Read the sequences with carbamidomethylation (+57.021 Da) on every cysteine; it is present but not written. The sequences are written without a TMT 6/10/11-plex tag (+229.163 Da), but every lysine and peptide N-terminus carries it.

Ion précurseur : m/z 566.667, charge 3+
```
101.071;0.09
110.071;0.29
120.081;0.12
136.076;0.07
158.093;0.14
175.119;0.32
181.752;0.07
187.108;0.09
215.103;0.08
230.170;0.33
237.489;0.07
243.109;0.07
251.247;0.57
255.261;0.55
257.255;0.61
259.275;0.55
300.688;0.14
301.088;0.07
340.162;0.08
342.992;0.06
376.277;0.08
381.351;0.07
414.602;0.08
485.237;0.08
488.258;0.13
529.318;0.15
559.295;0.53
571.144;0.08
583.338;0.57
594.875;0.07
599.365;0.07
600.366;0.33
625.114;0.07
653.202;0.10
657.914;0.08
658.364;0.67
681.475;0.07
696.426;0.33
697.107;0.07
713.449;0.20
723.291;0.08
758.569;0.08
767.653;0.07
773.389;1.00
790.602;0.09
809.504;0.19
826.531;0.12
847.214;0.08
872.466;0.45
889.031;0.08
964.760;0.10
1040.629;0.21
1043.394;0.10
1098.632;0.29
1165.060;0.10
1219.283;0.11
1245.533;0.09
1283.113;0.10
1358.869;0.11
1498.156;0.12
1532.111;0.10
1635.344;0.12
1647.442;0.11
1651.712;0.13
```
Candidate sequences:
1. RVDILVDVANQAR, 99%
Elemental formula: C70[13C]4H129N22[15N]O22; Monoisotopic mass: 1696.9787 Da; Explained intensity: 52%; Bonds covered: 8 of 12; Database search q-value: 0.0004; Protein match: Protein disulfide-isomerase (MGAL_10B042352, A0A8B6BL85); Residues: 293-305
Fragment assignments:
| m/z | ion |
|---|---|
| 175.12 | y1 +R |
| 488.26 | y4 +NQA |
| 559.30 | y5 +A |
| 658.36 | y6 +V |
| 773.39 | y7 +D |
| 872.47 | y8 +V |
| 1098.63 | y10 +IL |
| 600.37 | b3 +RVD |
| 300.69 | b3 2+ |
| 713.45 | b4 +I |
| 826.53 | b5 +L |
| 1040.63 | b7 +VD |
| 158.09 | y1-NH3 |
| 583.34 | b3-NH3 |
| 696.43 | b4-NH3 |
| 809.50 | b5-NH3 |
| 187.11 | internal VD-CO |
| 215.10 | internal VD |
| 243.11 | internal NQ |
| 101.07 | Q immonium |
| 230.17 | intact tag |

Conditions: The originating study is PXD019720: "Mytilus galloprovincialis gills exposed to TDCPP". The sample under study is from Mytilus galloprovincialis. Conditions of this sample: run type: fraction series; material: gills; mixed conditions: control, solvent control (acetone) and TDCPP 10 µg/L at 7 and 28 days; extract: high pH reversed-phase peptide fraction; fraction: fraction 5. The protease used was trypsin. Data acquired on LTQ Orbitrap Elite.